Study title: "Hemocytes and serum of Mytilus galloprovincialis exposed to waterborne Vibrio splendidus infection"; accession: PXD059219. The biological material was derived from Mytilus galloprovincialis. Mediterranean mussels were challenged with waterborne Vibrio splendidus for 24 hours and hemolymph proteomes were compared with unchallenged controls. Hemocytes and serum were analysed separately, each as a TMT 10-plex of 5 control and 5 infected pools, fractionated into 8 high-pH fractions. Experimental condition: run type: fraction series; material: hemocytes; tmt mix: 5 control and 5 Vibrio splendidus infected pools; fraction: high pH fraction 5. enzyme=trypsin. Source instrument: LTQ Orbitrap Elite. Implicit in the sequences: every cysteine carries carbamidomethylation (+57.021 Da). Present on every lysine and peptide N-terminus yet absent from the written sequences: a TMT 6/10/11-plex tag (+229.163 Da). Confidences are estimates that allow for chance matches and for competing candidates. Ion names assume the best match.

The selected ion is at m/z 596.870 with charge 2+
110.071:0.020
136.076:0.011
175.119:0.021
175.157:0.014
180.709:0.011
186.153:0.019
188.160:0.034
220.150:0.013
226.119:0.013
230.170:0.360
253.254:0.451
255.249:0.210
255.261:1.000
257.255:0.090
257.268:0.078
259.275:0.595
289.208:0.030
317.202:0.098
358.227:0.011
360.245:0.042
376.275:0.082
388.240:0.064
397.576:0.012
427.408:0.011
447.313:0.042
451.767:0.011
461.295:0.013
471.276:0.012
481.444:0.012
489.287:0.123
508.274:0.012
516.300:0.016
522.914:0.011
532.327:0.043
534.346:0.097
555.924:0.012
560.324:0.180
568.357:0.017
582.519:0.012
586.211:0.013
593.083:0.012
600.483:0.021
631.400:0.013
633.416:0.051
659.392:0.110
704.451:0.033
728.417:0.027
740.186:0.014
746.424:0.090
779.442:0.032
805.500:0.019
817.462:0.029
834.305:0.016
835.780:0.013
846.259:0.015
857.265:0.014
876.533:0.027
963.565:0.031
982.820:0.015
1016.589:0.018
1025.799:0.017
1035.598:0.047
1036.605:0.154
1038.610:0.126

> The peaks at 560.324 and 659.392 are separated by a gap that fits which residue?
They sit 99.068 apart, and that matches valine (V) (residue mass 99.068).

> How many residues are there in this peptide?
8 residues in total.

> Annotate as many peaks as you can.
230.170 (cleaved tag), 289.208 (a1+), 317.202 (b1+), 360.245 (a2+), 376.275 (y1+), 388.240 (b2+), 447.313 (y2+), 461.295 (a3+), 471.276 (b3-H2O+), 489.287 (b3+), 532.327 (a4+), 534.346 (y3+), 560.324 (b4+), 631.400 (a5+), 633.416 (y4+), 659.392 (b5+), 704.451 (y5+), 728.417 (b6-H2O+), 746.424 (b6+), 805.500 (y6+), 817.462 (b7+), 876.533 (y7+)

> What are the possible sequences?
SATAVSAK
P(correct): 99%

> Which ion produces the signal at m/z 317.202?
The peak at m/z 317.202 is the ion b1+, which here means the first residue (S), charge 1+.